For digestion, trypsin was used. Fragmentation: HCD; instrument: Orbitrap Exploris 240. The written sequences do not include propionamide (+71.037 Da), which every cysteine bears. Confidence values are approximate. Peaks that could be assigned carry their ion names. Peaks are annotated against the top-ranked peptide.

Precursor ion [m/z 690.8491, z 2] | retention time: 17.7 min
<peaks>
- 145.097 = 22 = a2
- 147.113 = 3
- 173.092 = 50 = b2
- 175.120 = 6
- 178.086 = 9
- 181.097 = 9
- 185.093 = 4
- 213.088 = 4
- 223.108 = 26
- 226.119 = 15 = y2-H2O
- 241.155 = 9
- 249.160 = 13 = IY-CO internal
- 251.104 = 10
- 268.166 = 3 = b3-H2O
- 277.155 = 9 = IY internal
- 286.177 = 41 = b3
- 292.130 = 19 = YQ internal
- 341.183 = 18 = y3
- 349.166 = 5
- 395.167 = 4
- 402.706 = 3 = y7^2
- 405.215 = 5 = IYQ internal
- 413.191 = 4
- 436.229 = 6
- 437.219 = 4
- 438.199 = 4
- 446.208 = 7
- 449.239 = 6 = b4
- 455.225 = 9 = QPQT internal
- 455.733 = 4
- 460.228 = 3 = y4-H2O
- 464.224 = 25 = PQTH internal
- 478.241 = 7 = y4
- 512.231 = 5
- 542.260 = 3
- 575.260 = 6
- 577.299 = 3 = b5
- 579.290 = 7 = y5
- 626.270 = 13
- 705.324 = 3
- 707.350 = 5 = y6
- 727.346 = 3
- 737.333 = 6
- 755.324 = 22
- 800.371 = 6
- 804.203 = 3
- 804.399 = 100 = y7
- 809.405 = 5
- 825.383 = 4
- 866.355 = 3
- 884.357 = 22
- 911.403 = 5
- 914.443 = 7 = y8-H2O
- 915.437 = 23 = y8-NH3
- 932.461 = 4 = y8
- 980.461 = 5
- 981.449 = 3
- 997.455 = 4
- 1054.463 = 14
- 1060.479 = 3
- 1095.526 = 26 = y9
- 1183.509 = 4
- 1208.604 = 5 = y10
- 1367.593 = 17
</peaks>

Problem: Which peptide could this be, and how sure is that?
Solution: TAIYQPQTHPQP, almost certain, 99%

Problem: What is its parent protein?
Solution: Fibronectin (Fn1, P11276), residues 291 to 302.

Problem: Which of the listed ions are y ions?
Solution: y3, y4, y5, y6, y7, y8, y9 and y10.

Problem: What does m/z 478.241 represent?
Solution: m/z 478.241 corresponds to y4, i.e. the last 4 residues (HPQP), charge 1+.